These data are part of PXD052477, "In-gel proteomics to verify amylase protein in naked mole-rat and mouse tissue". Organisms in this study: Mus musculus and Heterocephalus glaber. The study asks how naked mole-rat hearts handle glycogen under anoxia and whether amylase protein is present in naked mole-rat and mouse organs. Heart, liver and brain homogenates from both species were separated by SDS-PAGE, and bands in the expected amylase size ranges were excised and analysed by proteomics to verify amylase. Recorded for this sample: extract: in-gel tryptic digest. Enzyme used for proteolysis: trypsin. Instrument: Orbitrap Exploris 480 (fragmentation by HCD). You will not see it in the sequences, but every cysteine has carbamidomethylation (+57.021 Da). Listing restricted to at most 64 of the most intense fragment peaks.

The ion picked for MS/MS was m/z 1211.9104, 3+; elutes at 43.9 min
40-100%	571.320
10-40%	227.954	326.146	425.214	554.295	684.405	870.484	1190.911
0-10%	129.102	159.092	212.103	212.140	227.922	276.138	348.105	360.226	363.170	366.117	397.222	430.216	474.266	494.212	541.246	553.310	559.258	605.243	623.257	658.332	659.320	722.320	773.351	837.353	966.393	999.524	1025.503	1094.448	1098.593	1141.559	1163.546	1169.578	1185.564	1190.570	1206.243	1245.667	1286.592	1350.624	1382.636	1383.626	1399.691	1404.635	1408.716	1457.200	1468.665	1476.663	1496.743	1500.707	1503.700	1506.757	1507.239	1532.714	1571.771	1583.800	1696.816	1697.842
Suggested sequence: M(+15.99)SMKEVDEQM(+15.99)LNVQNKNSSYFVEWIPNNVK (prob. 50%); alternatively MSM(+15.99)KEVDEQM(+15.99)LNVQNKNSSYFVEWIPNNVK (prob. 50%)
Positional isomers that this scan does not fully resolve.
Measured neutral mass: 3632.709 Da
Matched peaks (first sequence):
129.102  y1-H2O
159.092  imm W
212.103  internal PN
326.146  internal PNN
348.105  b3-H2O
360.226  y3
366.117  b3
397.222  internal WIP
425.214  internal PNNV
430.216  b4-CH4SO
474.266  y4
494.212  b4
554.295  y5-NH3
559.258  b5-CH4SO
571.320  y5
605.243  b5-H2O
623.257  b5
684.405  y6
722.320  b6
773.351  b7-CH4SO
837.353  b7
870.484  y7
966.393  b8
999.524  y8
1025.503  y17-NH3++
1094.448  b9
1098.593  y9
1190.570  parent-CH4SO+++
1190.911  parent-CH4SO+++ 13C
1206.243  parent-NH3+++
1245.667  y10
1382.636  b23++
1408.716  y11
1696.816  y14